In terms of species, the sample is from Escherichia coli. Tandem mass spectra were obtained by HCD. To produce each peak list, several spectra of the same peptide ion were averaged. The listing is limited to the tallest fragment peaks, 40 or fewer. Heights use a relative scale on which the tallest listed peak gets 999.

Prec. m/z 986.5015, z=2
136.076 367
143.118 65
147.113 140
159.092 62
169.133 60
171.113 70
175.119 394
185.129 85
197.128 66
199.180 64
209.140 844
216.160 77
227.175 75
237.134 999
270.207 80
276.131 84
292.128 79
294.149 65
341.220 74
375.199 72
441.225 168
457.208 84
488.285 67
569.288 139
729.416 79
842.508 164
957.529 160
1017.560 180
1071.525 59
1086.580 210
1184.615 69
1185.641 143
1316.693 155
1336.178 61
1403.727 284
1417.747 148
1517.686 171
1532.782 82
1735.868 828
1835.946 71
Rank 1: HVGFQSMVEDILQIAER
Chance of being right: 99%
PTMs: none; Elemental formula: C86H138N24O27S; Calculated mass: 1970.9884 Da; Backbone bonds with an ion: 13 of 16; Species: Escherichia coli; Residues the ladder does not order: H1-V2, L12-Q13, A15-E16
Peak annotations: y1 at 175.119 | int IA at 185.129 | int IL-CO at 199.180 | a2 at 209.140 | int IL at 227.175 | b2 at 237.134 | int FQ at 276.131 | b3 at 294.149 | y3 at 375.199 | b4 at 441.225 | y4 at 488.285 | b5 at 569.288 | y6 at 729.416 | y7 at 842.508 | y8 at 957.529 | y9 at 1086.580 | y10 at 1185.641 | y11 at 1316.693 | y12 at 1403.727 | y15 at 1735.868